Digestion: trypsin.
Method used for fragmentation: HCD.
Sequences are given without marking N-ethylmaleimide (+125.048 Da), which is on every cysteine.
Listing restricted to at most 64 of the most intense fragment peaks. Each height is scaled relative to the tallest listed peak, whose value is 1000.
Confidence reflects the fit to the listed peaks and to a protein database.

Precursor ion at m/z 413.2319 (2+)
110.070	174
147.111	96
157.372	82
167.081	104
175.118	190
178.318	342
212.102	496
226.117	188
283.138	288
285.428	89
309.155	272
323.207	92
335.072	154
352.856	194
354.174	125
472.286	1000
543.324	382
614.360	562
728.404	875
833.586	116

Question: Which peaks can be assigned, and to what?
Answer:
mz,ion
175.118,y1 +R
472.286,y4 +PLS
543.324,y5 +A
614.360,y6 +A
728.404,y7 +N
212.102,b2 +PN
283.138,b3 +A
354.174,b4 +A

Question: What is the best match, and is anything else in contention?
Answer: PNAAPLSR, probability 99%

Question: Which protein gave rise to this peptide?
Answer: phosphopyruvate hydratase (AAT19DRAFT_9037, A0A2T0AIZ8, Rhodotorula toruloides), residues 465 to 472; it is shared, with other genes numbering 3.

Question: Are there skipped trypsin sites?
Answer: Count: 0.

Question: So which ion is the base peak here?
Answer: The ion observed at m/z 472.286 is y4. It represents the last 4 residues (PLSR), charge 1+.